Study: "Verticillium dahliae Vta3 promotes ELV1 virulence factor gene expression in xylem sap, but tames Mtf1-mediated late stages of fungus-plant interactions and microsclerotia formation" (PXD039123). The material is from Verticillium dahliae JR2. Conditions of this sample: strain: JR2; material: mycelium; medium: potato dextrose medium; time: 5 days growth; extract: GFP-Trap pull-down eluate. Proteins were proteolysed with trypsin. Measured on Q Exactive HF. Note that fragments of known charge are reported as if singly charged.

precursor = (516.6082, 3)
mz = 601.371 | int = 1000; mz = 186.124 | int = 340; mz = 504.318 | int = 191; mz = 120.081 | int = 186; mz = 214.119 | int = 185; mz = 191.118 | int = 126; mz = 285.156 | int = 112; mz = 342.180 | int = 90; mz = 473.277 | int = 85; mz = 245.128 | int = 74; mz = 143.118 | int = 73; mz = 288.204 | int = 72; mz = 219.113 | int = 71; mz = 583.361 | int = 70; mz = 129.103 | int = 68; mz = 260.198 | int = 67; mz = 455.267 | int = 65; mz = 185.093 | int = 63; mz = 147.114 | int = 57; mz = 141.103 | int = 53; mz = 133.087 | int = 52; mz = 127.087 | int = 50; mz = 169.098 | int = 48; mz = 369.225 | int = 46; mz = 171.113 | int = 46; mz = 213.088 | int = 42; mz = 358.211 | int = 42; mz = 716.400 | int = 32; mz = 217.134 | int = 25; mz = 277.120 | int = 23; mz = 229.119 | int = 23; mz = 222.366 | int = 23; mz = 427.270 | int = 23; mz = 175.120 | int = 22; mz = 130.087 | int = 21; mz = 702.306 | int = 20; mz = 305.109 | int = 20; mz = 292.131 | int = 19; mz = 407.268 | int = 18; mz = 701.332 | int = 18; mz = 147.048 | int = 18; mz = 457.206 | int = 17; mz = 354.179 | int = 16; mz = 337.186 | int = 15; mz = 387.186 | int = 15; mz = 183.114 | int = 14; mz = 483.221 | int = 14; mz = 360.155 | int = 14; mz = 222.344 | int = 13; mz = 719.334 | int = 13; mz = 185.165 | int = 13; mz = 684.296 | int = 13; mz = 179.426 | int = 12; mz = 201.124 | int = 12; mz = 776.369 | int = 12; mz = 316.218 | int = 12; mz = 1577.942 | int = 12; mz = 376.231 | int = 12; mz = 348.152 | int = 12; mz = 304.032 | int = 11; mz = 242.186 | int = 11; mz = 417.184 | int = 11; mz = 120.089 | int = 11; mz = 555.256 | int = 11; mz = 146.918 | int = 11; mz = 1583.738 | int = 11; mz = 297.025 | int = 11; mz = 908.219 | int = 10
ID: NVAFETGLDPPFLK
Assignment confidence: almost certain, 99%
Chemical formula: C73H110N16O21 | Theoretical neutral mass: 1546.8031 Da | Matched intensity: 78% | Bond coverage: 9 of 13
Fragment matches: 120.081 is imm. F, 129.103 is y1-18, 130.087 is y1-17, 143.118 is int VA-28, 147.114 is y1, 171.113 is int VA, 185.093 is int DP-28, 186.124 is a2, 191.118 is int AF-28, 201.124 is int LD-28, 213.088 is int DP, 214.119 is b2, 217.134 is int PF-28, 219.113 is int AF, 229.119 is int LD, 242.186 is y2-18, 245.128 is int PF, 260.198 is y2, 277.120 is int FE, 285.156 is b3, 342.180 is int PPF, 358.211 is int PFL, 387.186 is int TGLD, 407.268 is y3, 455.267 is int PPFL, 457.206 is int DPPF, 504.318 is y4, 601.371 is y5, 701.332 is b7-18, 702.306 is b7-17, 716.400 is y6, 719.334 is b7